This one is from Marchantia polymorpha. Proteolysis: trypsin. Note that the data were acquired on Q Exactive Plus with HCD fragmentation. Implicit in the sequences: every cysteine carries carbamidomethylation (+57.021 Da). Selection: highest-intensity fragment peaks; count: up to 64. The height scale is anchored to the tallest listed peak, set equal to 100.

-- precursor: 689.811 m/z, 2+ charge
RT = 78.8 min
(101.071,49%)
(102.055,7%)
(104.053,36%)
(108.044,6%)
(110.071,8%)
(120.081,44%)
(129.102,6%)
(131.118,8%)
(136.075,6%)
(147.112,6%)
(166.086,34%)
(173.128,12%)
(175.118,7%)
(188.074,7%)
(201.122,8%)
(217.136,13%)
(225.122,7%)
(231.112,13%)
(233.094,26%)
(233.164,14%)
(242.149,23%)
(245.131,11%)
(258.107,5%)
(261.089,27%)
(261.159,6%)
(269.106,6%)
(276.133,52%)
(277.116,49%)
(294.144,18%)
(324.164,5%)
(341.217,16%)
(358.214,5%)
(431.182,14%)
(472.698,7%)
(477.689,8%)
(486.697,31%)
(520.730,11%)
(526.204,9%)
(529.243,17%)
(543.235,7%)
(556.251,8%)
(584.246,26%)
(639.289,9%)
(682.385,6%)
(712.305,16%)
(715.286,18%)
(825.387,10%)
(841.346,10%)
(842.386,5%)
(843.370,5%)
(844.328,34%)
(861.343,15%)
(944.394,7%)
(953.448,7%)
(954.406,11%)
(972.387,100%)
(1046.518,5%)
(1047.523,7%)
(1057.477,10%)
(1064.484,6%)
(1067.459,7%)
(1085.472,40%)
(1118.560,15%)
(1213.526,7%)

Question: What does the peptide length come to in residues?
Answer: The peptide is 11 residues long.

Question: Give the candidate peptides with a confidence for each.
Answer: MESVHMEQLQF (prob. 0.99)

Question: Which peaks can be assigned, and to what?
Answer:
* 166.086 = y1+
* 294.144 = y2+
* 261.089 = b2+
* 584.246 = b5+
* 715.286 = b6+
* 844.328 = b7+
* 972.387 = b8+
* 486.697 = b8++
* 1085.472 = b9+
* 543.235 = b9++
* 1213.526 = b10+
* 276.133 = y2-H2O+
* 277.116 = y2-NH3+
* 477.689 = b8-H2O++
* 1067.459 = b9-H2O+
* 233.094 = a2+
* 556.251 = a5+
* 944.394 = a8+
* 1057.477 = a9+
* 242.149 = int(QL)
* 258.107 = int(EQ)
* 269.106 = int(HM)
* 324.164 = int(SVH)
* 526.204 = int(HMEQ)
* 101.071 = immonium Q
* 102.055 = immonium E
* 104.053 = immonium M
* 110.071 = immonium H
* 120.081 = immonium F

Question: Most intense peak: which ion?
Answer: The peak at m/z 972.387 is b8+: the first 8 residues (MESVHMEQ), charge 1+.